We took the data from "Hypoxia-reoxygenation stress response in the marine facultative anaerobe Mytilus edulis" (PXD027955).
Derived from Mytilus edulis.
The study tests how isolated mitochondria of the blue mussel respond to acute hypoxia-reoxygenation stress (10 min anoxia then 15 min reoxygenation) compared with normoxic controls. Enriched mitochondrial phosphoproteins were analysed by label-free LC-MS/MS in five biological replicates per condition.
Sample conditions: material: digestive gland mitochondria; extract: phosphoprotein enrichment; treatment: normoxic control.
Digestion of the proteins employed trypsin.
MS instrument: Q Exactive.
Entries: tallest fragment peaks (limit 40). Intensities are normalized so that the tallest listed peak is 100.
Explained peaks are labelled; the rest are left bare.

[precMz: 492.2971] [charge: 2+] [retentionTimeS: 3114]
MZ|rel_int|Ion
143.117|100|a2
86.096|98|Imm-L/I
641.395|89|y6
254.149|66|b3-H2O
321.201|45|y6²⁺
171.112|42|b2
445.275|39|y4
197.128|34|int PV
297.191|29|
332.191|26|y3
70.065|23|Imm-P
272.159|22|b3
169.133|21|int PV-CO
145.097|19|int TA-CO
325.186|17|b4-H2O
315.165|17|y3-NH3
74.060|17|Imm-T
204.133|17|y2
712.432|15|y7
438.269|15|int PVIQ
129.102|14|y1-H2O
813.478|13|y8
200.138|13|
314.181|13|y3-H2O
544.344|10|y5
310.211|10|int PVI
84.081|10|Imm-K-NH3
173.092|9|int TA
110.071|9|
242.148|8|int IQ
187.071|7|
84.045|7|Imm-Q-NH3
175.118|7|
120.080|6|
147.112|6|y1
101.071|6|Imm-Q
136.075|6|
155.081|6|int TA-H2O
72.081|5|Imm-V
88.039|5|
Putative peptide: GLTAPVIQGK
Assignment confidence: very high
Alternative assignments: none close
Modifications: none | Chemical formula: C44H78N12O13 | Monoisotopic mass: 982.5811 Da | Error: -1.5 ppm | Share of listed intensity explained: 91% | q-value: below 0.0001